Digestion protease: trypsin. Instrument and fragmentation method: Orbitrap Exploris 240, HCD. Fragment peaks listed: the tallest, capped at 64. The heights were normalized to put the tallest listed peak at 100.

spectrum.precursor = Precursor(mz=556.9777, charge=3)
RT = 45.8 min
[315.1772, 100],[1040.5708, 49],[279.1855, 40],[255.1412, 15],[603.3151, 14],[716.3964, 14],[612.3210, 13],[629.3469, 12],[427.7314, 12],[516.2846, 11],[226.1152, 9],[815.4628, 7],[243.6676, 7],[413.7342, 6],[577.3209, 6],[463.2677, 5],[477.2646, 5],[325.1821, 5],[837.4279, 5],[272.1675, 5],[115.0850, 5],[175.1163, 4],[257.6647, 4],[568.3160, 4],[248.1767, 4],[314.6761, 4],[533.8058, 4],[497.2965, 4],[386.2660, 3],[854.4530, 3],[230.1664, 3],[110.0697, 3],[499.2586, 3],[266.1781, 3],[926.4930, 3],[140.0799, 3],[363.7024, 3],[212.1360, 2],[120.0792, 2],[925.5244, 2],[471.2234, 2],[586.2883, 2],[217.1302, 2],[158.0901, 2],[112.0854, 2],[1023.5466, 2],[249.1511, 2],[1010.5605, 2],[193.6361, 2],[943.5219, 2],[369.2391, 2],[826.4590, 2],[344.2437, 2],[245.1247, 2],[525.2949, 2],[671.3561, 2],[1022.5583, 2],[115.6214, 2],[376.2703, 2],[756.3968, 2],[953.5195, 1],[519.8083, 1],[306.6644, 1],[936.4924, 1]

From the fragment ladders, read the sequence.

The precursor is at m/z 556.9777, its charge is 3+, and its neutral mass is 1667.911 Da.

y-ion series, C-terminus onward, starting at 19.018 (water plus a proton):
y1 175.1163: +156.0985 = R
y2 272.1675: +97.0512 = P
y4 516.2846: +244.1171 = a gap (could be F + P, or L/I + M, in either order)
y5 603.3151: +87.0305 = S
y6 716.3964: +113.0813 = L/I
y7 815.4628: +99.0664 = V
y8 943.5219: +128.0591 = Q
y9 1040.5708: +97.0489 = P
Remaining mass between the last y ion and MH+: 628.35 = a gap, not read here

Stepping through the b ions from the N-terminus, beginning from a proton (1.007):
b1 386.2660: +385.2587 = R with the terminal +229.16
b3 629.3469: +243.0809 = a gap (could be D + Q, or E + N, or G + W, in either order)
b5 854.4530: +225.1061 = a gap (could be P + Q, in either order)
b6 953.5195: +99.0665 = V

That gives [+229.1629]-R[243.0809]PQVLS[244.1171]PR; these steps do not settle the rest. Each L may be isoleucine.

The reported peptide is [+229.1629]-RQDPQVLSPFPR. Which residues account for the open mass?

Gap 243.0809 -> QD (243.086)
Gap 244.1171 -> PF (244.121)
Total: 1667.931 Da calculated, 1667.911 Da from the precursor.

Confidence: very high, 99%
Interpreted peaks:
- 175.1163: y1 +R
- 272.1675: y2 +P
- 516.2846: y4 +PF
- 603.3151: y5 +S
- 716.3964: y6 +L
- 815.4628: y7 +V
- 943.5219: y8 +Q
- 1040.5708: y9 +P
- 386.2660: b1 +[+229.1629]-R
- 193.6361: b1++
- 257.6647: b2++ +Q
- 629.3469: b3 +D
- 315.1772: b3++
- 363.7024: b4++ +P
- 854.4530: b5 +Q
- 427.7314: b5++
- 953.5195: b6 +V
- 477.2646: b6++
- 533.8058: b7++ +L
- 577.3209: b8++ +S
- 158.0901: y1-NH3
- 255.1412: y2-NH3
- 499.2586: y4-NH3
- 586.2883: y5-NH3
- 926.4930: y8-NH3
- 1022.5583: y9-H2O
- 1023.5466: y9-NH3
- 497.2965: b2-NH3
- 249.1511: b2-NH3++
- 612.3210: b3-NH3
- 306.6644: b3-NH3++
- 837.4279: b5-NH3
- 936.4924: b6-NH3
- 525.2949: b7-NH3++
- 568.3160: b8-H2O++
- 826.4590: a5
- 925.5244: a6
- 217.1302: int(PF-CO)
- 226.1152: int(PQ)
- 245.1247: int(PF)
- 325.1821: int(PQV)
- 112.0854: imm(R-NH3)
- 120.0792: imm(F)
- 230.1664: cleaved tag